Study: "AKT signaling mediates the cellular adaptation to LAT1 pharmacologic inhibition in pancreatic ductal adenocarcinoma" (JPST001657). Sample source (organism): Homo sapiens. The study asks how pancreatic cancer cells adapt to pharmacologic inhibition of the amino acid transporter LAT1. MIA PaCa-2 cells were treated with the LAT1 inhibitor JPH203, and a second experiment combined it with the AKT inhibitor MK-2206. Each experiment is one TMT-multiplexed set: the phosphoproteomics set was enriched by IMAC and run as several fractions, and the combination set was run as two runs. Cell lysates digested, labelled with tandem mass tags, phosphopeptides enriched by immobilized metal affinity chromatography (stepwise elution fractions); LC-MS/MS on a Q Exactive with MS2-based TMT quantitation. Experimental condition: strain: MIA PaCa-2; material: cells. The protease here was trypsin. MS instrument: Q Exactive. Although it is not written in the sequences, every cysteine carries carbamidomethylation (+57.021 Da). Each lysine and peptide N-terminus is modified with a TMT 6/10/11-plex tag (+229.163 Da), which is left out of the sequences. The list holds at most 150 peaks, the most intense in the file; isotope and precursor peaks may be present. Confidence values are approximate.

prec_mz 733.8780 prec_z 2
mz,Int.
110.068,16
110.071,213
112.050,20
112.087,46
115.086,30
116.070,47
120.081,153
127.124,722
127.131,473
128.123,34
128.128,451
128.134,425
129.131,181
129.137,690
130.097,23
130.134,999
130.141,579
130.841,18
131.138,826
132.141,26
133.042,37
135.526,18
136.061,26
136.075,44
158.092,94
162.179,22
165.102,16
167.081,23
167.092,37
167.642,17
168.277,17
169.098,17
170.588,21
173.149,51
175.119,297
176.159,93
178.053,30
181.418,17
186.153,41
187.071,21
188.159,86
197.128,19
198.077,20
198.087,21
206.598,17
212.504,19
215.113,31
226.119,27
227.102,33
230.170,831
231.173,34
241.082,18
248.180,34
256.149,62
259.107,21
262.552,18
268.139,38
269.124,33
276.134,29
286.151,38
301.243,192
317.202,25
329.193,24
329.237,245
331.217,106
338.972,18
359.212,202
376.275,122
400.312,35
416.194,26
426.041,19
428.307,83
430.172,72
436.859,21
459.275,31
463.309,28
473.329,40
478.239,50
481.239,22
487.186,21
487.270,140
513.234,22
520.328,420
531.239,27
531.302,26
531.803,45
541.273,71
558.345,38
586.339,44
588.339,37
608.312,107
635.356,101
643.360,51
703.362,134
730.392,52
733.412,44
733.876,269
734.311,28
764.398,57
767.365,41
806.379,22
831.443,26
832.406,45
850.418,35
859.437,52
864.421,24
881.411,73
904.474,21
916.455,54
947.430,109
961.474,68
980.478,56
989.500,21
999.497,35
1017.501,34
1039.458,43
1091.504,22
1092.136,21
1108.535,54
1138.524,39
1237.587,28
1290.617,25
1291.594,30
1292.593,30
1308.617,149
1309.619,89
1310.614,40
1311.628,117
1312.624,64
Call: EQVGSEGTFQR
Estimated probability: 0.99
Close rivals: none in contention
PTMs: only the fixed ones; Molecular formula: C59[13C]4H100N17[15N]O22; Monoisotopic mass: 1465.7364 Da; Share of listed intensity explained: 65%; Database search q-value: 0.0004
Assigned peaks: 112.087 (imm. R-NH3) | 120.081 (imm. F) | 127.124 (tag reporter) | 127.131 (tag reporter) | 128.123 (tag reporter) | 128.128 (tag reporter) | 128.134 (tag reporter) | 129.131 (tag reporter) | 129.137 (tag reporter) | 130.134 (tag reporter) | 130.141 (tag reporter) | 131.138 (tag reporter) | 132.141 (tag reporter isotope) | 158.092 (y1-NH3) | 175.119 (y1) | 230.170 (tag ion) | 231.173 (tag ion isotope) | 286.151 (y2-NH3) | 331.217 (a1) | 359.212 (b1) | 459.275 (a2) | 487.270 (b2) | 558.345 (a3) | 586.339 (b3) | 608.312 (y5) | 643.360 (b4) | 730.392 (b5) | 733.876 (precursor++) | 806.379 (y7-H2O) | 831.443 (a6) | 859.437 (b6) | 881.411 (y8) | 916.455 (b7) | 980.478 (y9) | 999.497 (b8-H2O) | 1017.501 (b8) | 1091.504 (y10-NH3) | 1108.535 (y10)